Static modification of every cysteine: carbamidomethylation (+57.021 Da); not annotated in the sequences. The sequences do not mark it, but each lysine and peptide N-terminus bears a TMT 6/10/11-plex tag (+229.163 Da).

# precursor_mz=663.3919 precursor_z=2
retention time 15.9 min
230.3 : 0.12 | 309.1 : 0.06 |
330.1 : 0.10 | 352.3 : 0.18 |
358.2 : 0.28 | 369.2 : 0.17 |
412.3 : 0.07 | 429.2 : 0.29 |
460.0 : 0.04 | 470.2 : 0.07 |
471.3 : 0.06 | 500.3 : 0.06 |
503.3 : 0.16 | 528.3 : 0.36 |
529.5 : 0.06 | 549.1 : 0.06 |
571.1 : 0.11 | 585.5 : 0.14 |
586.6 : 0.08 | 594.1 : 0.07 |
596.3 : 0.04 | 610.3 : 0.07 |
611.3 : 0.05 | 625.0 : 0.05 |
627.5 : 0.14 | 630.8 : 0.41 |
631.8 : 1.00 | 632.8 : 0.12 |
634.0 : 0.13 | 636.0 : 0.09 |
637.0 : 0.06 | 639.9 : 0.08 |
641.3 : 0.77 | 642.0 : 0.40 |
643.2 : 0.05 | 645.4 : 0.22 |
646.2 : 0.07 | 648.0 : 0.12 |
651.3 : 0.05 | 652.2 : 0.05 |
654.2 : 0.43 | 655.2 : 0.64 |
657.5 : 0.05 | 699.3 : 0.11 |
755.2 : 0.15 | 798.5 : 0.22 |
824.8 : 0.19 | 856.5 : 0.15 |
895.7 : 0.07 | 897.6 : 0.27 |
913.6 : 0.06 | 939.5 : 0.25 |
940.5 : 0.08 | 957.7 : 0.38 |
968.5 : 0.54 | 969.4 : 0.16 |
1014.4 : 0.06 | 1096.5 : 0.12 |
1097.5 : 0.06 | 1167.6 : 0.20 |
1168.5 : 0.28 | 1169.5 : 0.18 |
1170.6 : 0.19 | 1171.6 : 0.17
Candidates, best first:
1) QAVVQTTPPR: 0.99
PTMs: only the fixed ones
Molecular formula: C55[13C]4H101N16[15N]O17
Calculated mass: 1324.7666 Da
Intensity explained: 43%
Bond coverage: 6 of 9
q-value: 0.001
Taxon: Mus musculus
Neutral mass: 1324.769 Da
Stretches of unproven order: Q5-T6, P8-R10
What each peak is:
230.3 : 0.12 unknown | 309.1 : 0.06 unknown |
330.1 : 0.10 a1+ | 352.3 : 0.18 unknown |
358.2 : 0.28 b1+ | 369.2 : 0.17 y3+ |
412.3 : 0.07 b2-NH3+ | 429.2 : 0.29 b2+ |
460.0 : 0.04 unknown | 470.2 : 0.07 y4+ |
471.3 : 0.06 unknown | 500.3 : 0.06 a3+ |
503.3 : 0.16 unknown | 528.3 : 0.36 b3+ |
529.5 : 0.06 b3+ isotope | 549.1 : 0.06 unknown |
571.1 : 0.11 unknown | 585.5 : 0.14 unknown |
586.6 : 0.08 unknown | 594.1 : 0.07 unknown |
596.3 : 0.04 unknown | 610.3 : 0.07 b4-NH3+ |
611.3 : 0.05 unknown | 625.0 : 0.05 unknown |
627.5 : 0.14 b4+ | 630.8 : 0.41 unknown |
631.8 : 1.00 unknown | 632.8 : 0.12 unknown |
634.0 : 0.13 unknown | 636.0 : 0.09 unknown |
637.0 : 0.06 unknown | 639.9 : 0.08 unknown |
641.3 : 0.77 unknown | 642.0 : 0.40 unknown |
643.2 : 0.05 unknown | 645.4 : 0.22 unknown |
646.2 : 0.07 unknown | 648.0 : 0.12 unknown |
651.3 : 0.05 unknown | 652.2 : 0.05 unknown |
654.2 : 0.43 prec-H2O++ | 655.2 : 0.64 prec-NH3++ |
657.5 : 0.05 unknown | 699.3 : 0.11 y6+ |
755.2 : 0.15 unknown | 798.5 : 0.22 y7+ |
824.8 : 0.19 unknown | 856.5 : 0.15 b6+ |
895.7 : 0.07 unknown | 897.6 : 0.27 y8+ |
913.6 : 0.06 unknown | 939.5 : 0.25 b7-H2O+ |
940.5 : 0.08 b7-H2O+ isotope | 957.7 : 0.38 b7+ |
968.5 : 0.54 y9+ | 969.4 : 0.16 y9+ isotope |
1014.4 : 0.06 unknown | 1096.5 : 0.12 unknown |
1097.5 : 0.06 unknown | 1167.6 : 0.20 unknown |
1168.5 : 0.28 unknown | 1169.5 : 0.18 unknown |
1170.6 : 0.19 unknown | 1171.6 : 0.17 unknown

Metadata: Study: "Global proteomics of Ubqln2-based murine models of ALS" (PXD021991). Species listed for the study: Homo sapiens and Mus musculus. Recorded for this sample: material: hippocampus; tmt channels: Ubqln2 knockout and wild type littermates mixed; method: TMT10-plex SPS-MS3, Orbitrap Fusion; fraction: 1. Digestion protease: trypsin. Ions fragmented via CID. Fragment m/z values are accurate only to about 0.5.